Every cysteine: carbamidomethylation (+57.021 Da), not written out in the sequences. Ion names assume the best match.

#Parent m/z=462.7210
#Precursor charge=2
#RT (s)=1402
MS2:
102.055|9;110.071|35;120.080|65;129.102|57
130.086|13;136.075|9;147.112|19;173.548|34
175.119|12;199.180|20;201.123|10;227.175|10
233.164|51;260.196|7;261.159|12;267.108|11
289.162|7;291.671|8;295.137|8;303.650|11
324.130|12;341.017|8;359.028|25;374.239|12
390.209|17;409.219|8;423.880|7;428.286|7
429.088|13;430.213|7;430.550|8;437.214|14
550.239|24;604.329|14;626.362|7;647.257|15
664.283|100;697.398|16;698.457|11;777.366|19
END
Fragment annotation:
175.119	y1 +R
289.162	y3 +GG
390.209	y4 +T
550.239	y5 +C
664.283	y6 +N
777.366	y7 +L
261.159	b2 +FL
267.108	y5-NH3^2+
647.257	y6-NH3
324.130	y6-NH3^2+
233.164	a2
120.080	Imm-F
Putative peptide: FLNCTGGR
Estimated confidence: near certain
Other candidates: n/a
Modified residues: only the fixed ones
Elemental formula: C38H61N13O12S
Theoretical neutral mass: 923.4283 Da
Error: -1.0 ppm
Intensity explained: 46%
Bonds covered: 6 of 7
Protein match: S-adenosylmethionine-dependent nucleotide dehydratase RSAD2 (Rsad2, Q8CBB9)
Protein positions: 311-318
Taxon: Mus musculus
Stretches of unproven order: none

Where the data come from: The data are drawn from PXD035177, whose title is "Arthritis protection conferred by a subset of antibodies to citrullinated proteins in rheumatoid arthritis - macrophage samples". The sample under study is from Mus musculus. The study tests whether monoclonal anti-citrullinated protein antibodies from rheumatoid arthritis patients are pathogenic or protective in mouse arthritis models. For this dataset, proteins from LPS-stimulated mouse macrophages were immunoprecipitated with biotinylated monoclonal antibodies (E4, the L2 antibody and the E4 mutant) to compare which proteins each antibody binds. Sample conditions: material: macrophage protein extract; treatment: LPS stimulation overnight; dose: 500 ng/ml LPS; extract: immunoprecipitation with biotinylated monoclonal antibody. Protease for the digest: trypsin. Tandem mass spectra were obtained on Orbitrap Fusion Lumos by means of HCD fragmentation.